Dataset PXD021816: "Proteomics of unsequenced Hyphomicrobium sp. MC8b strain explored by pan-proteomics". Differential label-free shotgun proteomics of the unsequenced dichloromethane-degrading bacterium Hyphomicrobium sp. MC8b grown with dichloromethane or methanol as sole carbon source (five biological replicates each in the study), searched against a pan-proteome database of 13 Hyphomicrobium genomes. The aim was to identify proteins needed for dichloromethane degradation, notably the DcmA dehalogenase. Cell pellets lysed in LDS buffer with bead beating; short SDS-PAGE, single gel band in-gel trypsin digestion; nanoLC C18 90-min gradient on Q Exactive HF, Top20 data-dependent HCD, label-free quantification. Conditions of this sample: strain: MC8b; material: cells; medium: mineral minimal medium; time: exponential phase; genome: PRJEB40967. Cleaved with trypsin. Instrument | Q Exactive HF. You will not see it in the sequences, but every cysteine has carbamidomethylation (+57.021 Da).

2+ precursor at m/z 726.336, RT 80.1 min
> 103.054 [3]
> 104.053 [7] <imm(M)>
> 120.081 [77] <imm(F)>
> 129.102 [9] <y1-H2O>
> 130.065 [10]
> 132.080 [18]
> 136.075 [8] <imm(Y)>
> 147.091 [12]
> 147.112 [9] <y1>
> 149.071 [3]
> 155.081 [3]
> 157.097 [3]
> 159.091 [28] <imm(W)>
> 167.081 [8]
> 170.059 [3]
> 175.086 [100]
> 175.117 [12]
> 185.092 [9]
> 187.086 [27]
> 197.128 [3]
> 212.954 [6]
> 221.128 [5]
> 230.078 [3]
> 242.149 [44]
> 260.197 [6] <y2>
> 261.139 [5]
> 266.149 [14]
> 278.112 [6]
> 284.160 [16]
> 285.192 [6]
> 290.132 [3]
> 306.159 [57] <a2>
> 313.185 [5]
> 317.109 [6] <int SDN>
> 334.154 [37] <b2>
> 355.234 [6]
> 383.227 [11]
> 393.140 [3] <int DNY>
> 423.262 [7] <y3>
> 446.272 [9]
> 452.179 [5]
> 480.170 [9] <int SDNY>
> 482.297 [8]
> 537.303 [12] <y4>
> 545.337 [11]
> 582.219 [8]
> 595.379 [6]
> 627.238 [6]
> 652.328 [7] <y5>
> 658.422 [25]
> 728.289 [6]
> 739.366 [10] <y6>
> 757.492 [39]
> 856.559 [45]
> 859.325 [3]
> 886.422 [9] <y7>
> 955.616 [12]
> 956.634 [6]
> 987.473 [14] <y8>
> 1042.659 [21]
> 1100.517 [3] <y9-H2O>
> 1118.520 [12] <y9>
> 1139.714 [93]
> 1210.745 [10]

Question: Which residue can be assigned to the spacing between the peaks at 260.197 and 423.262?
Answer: The residue mass of tyrosine (Y) is 163.063, which matches the gap of 163.065.

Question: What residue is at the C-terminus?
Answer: Lysine, symbol K.

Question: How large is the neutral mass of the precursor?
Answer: 1450.657 Da [(m/z − 1.00728) × 2].

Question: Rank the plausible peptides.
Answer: FWMTFSDNYIK
Confidence: 99%
Further peaks fit a co-eluting peptide: AGIAPSVVVIVATVR, charge 2, m/z 726.45; its peaks: y1 = 175.117, b3 = 242.149, b4 = 313.185, y4 = 446.272, y5 = 545.337, y6 = 658.422, y7 = 757.492, y8 = 856.559, y10 = 1042.659, y11 = 1139.714, y12 = 1210.745